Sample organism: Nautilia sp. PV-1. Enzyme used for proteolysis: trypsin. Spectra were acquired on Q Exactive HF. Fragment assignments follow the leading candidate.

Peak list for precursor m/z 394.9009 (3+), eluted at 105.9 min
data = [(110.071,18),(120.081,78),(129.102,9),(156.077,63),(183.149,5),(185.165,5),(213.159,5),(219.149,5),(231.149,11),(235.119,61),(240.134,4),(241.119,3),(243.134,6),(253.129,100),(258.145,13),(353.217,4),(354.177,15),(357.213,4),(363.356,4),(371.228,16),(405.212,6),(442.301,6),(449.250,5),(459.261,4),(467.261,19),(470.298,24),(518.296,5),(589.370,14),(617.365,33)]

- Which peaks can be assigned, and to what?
  y(1)+ +H 156.077
y(2)+ +P 253.129
y(3)+ +T 354.177
y(4)+ +I 467.261
b(2)+ +KE 258.145
b(3)+ +L 371.228
b(4)+ +V 470.298
b(5)+ +F 617.365
y(2)-H2O+ 235.119
y(4)-H2O+ 449.250
b(2)-H2O+ 240.134
b(2)-NH3+ 241.119
b(3)-H2O+ 353.217
a(4)+ 442.301
a(5)+ 589.370
internal LV-CO 185.165
internal LV 213.159
internal EL 243.134
immonium H 110.071
immonium F 120.081

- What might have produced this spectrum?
  KELVFVITPH (high)